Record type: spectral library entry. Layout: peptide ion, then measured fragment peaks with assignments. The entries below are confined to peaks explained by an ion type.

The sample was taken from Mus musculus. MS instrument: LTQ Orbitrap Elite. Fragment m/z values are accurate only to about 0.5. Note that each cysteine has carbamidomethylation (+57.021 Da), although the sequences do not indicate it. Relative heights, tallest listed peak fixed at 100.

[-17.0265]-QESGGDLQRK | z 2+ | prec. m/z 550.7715
-----
303.22   18 = y2;
310.08   10 = b3-H2O;
328.29   10 = b3;
358.78   13 = y6++;
367.25   10 = b4-H2O;
385.39   5 = b4;
387.55   33 = y7++;
413.34   15 = y3-H2O;
424.06   9 = b5-H2O;
430.96   100 = y8++;
442.28   9 = b5;
527.39   15 = y4-NH3;
539.18   10 = b6-H2O;
541.75   93 = precursor-H2O++;
544.39   62 = y4;
557.12   10 = b6;
641.38   6 = y5-H2O;
642.34   9 = y5-NH3 or a7;
659.38   9 = y5;
716.49   14 = y6;
954.56   13 = b9;
972.53   16 = y9-NH3;
973.67   8 = y9-NH3 isotope
-----
Match confidence: 0.99